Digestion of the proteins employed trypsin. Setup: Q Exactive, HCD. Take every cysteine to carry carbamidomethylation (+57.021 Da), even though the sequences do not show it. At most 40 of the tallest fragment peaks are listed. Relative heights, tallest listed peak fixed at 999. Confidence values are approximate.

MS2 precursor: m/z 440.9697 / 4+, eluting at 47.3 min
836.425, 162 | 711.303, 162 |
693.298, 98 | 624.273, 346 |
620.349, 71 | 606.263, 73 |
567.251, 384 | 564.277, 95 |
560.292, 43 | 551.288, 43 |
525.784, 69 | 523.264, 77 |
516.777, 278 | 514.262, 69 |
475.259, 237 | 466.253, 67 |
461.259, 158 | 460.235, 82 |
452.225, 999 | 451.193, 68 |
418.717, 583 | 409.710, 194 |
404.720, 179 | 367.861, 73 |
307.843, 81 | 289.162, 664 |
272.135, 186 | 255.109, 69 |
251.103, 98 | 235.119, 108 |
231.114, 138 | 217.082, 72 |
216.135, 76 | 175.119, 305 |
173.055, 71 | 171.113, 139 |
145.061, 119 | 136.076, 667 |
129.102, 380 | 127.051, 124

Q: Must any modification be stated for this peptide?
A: No, nothing to report.

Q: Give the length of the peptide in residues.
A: Length: 16 residues.

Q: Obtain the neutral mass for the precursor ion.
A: Multiplying (m/z − 1.00728) by 4 gives a neutral mass of 1759.850 Da.

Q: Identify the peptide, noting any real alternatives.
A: LGSKPHSELTSGDYNR
Confidence: 99%

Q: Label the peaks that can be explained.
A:
127.051,internal-GS-H2O
136.076,imm. Y
145.061,internal-GS
171.113,b2
173.055,internal-GD
175.119,y1
216.135,internal-SK
217.082,internal-SE
235.119,internal-PH
272.135,y2-NH3
289.162,y2
409.710,b8-H2O^2
418.717,b8^2
451.193,internal-PHSE
452.225,y3
466.253,b9-H2O^2
475.259,b9^2
516.777,b10-H2O^2
525.784,b10^2
560.292,b11-H2O^2
564.277,internal-PHSEL
567.251,y4
606.263,y5-H2O
620.349,b6
624.273,y5
693.298,y6-H2O
711.303,y6
836.425,b8